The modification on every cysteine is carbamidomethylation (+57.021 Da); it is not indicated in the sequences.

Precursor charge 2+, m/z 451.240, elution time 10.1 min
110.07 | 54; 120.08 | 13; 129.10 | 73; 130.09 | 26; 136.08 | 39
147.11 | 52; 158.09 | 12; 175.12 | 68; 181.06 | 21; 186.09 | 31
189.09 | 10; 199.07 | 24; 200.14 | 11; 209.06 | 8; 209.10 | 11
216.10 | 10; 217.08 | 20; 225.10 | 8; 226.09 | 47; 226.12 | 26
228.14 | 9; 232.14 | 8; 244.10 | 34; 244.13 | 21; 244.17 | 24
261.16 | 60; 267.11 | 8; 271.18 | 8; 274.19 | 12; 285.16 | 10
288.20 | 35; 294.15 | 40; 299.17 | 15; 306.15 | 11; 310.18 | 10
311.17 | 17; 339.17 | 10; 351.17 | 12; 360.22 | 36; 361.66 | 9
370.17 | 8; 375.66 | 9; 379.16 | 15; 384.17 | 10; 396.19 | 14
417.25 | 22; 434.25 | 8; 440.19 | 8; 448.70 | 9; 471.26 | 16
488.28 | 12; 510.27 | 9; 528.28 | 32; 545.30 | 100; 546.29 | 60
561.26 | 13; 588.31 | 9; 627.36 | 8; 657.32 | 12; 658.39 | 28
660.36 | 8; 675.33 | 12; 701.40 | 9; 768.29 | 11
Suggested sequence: ENLGQVNK
Estimated confidence: 0.99
Modified residues: none
Chemical formula: C37H64N12O14
Theoretical neutral mass: 900.4665 Da
Bonds covered: 6 of 7
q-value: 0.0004
Protein's organism: Bos taurus
Order not shown by the fragments: E1-N2
What each peak is: 129.10 = y1-H2O, 130.09 = y1-NH3, 147.11 = y1, 216.10 = a2, 226.09 = b2-H2O, 244.10 = b2, 244.13 = y2-NH3, 261.16 = y2, 299.17 = internal-LGQ, 339.17 = b3-H2O, 360.22 = y3, 396.19 = b4-H2O, 471.26 = y4-NH3, 488.28 = y4, 528.28 = y5-NH3, 545.30 = y5, 658.39 = y6

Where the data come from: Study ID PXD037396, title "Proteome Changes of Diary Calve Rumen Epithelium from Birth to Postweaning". The sample analysed here came from Bos taurus. Recorded for this sample: strain: Holstein; material: rumen epithelium. Peptides were produced with trypsin as the protease. The fragmentation method was HCD, and the measurements were made on Q Exactive HF.